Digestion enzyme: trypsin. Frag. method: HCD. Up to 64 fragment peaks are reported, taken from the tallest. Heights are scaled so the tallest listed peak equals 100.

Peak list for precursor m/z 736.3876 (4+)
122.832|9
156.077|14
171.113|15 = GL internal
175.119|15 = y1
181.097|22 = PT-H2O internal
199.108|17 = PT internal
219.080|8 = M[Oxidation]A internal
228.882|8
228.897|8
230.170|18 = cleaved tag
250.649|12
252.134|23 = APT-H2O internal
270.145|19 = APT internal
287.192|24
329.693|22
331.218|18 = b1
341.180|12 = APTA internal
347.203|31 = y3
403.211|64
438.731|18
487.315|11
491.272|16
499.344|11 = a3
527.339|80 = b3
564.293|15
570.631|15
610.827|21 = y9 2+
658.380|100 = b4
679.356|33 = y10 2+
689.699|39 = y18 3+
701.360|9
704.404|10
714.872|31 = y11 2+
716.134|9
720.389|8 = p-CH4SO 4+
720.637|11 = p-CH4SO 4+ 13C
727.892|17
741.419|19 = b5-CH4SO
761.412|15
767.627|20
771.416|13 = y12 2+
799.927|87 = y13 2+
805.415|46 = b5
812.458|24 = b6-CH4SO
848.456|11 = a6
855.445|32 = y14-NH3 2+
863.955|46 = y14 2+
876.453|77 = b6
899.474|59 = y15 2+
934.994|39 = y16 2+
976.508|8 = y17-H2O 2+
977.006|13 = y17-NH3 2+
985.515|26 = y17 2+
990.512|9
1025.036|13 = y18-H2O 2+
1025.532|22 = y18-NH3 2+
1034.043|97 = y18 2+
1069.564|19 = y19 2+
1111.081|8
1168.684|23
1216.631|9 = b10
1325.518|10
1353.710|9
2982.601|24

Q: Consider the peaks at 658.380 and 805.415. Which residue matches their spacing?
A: Here the gap is 147.035, a match for methionine (M) with oxidation with its residue mass of 147.035.

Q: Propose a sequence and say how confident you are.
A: [TMT6plex]-TPVMM[Oxidation]APTAAQGLAHSQGEK[TMT6plex]DTAR (confidence 0.99)